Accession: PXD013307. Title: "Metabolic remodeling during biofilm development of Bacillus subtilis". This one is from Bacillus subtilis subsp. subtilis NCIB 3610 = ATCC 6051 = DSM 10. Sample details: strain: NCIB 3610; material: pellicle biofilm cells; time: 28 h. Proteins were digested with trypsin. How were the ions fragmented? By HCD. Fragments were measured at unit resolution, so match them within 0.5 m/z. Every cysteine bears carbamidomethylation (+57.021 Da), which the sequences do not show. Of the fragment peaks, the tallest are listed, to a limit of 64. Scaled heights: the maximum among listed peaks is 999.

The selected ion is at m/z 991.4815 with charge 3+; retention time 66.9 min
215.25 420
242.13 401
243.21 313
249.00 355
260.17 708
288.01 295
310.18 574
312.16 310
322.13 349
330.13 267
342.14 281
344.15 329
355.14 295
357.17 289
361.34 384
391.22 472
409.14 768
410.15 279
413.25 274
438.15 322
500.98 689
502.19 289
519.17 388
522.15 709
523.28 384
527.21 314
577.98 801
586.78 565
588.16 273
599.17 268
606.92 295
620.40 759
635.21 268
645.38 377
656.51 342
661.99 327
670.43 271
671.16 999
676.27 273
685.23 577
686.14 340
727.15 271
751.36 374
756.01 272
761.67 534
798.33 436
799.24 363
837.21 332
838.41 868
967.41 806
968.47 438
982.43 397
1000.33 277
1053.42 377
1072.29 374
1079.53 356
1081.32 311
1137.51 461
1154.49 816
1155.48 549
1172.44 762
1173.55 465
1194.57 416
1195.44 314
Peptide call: N[Deamidated]GHVIYLDSATWYLSGGGLESMTQMIK
Confidence: 95%
Monoisotopic mass: 2971.4096 Da | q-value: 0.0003 | Protein: Petrobactin-binding protein YclQ (yclQ, P94421) | Organism: Bacillus subtilis | Precursor neutral mass: 2971.423 Da | Residues the ladder does not order: N1-H3, D8-S9, A10-T11, W12-Y13, L14-G16, G18-L19, I26-K27
Fragment assignments: 242.13 y2-H2O, 260.17 y2, 310.18 b3, 391.22 y3, 409.14 b4, 410.15 b4 isotope, 519.17 y4, 522.15 b5, 586.78 b11 2+, 620.40 y5, 685.23 b6, 686.14 b6 isotope, 751.36 y6, 761.67 b13 2+, 798.33 b7, 838.41 y7, 967.41 y8, 968.47 y8 isotope, 982.43 b9-H2O, 1000.33 b9, 1053.42 b10-H2O, 1137.51 y10, 1154.49 b11-H2O, 1155.48 b11-H2O isotope, 1172.44 b11, 1173.55 b11 isotope, 1194.57 y11, 1195.44 y11 isotope